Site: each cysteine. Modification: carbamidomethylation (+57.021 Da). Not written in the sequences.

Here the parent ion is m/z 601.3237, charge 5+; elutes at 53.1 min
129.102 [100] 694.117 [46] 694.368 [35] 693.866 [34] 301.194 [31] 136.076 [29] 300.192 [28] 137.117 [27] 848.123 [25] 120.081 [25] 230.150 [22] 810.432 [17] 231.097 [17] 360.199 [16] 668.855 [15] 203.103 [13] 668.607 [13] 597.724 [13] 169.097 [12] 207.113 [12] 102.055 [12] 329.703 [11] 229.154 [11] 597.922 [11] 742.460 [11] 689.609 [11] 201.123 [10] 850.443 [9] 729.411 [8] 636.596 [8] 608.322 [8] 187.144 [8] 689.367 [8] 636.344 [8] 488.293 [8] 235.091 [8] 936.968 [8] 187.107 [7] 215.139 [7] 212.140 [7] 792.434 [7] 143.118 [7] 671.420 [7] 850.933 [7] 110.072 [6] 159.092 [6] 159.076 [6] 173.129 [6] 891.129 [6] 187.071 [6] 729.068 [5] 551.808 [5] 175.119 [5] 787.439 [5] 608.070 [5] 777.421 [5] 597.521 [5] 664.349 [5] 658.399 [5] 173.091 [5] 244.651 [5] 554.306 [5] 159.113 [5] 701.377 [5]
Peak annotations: y1 = 175.119, y3 = 360.199, y4 = 488.293, y4++ = 244.651, y5++ = 301.194, y6 = 658.399, y6++ = 329.703, y7 = 787.439, y21+++ = 810.432, y22+++ = 848.123, y23+++ = 891.129, b2 = 230.150, b2-H2O = 212.140, precursor-H2O^5 = 597.521, E immonium = 102.055, precursor-H2O^5 iso1 = 597.724, precursor-H2O^5 iso2 = 597.922
Possible sequences:
* TKTEISEMNRNISRLQAEIEGLKGQR via the M+1 peak (85%)
Modified residues: none; Explained intensity: 24%; Protein: Keratin, type II cytoskeletal 8 (KRT8, P05787); Neutral mass: 3001.582 Da (M+1 peak); Stretches of unproven order: T1-K2, S6-I19, G24-Q25

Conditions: The sample was prepared from Homo sapiens. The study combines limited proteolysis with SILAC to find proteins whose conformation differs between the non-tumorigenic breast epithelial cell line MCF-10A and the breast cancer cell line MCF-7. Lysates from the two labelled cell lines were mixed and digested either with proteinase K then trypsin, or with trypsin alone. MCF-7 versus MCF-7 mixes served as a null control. Recorded for this sample: strain: MCF-7; material: cell lysate; method: SILAC, Q Exactive; silac pair: MCF-7 vs MCF-7 control. The enzyme used for digestion was trypsin. Fragmentation used: HCD.